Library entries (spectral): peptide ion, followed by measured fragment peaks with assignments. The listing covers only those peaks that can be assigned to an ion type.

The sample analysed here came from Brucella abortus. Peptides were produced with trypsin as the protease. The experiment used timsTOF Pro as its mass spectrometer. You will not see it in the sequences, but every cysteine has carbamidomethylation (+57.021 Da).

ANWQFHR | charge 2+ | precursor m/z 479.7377
312.178   0.373 y2
372.169   0.227 b3
413.193   0.144 QFH internal
441.236   0.111 y3-H2O
459.247   0.662 y3
471.222   0.171 precursor-NH3(2+)
569.297   0.150 y4-H2O
570.281   0.481 y4-NH3
587.306   1.000 y4
773.383   0.851 y5
Estimated probability: 0.99

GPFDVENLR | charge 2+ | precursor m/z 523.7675
284.139   0.045 b3-H2O
343.161   0.039 VEN internal
360.157   0.039 PFD internal
417.175   0.047 b4
488.249   0.067 a5
495.262   0.033 y8(2+)
498.234   0.036 b5-H2O
516.240   0.041 b5
531.292   0.235 y4
630.360   0.351 y5
745.386   1.000 y6
875.433   0.032 y7-NH3
892.454   0.895 y7
Estimated probability: 0.99

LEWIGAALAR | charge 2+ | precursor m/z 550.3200
359.238   0.100 y3
429.213   0.123 b3
558.337   1.000 y6
670.367   0.117 b6
671.420   0.608 y7
854.467   0.096 b8
857.500   0.431 y8
986.527   0.194 y9
Estimated probability: 0.99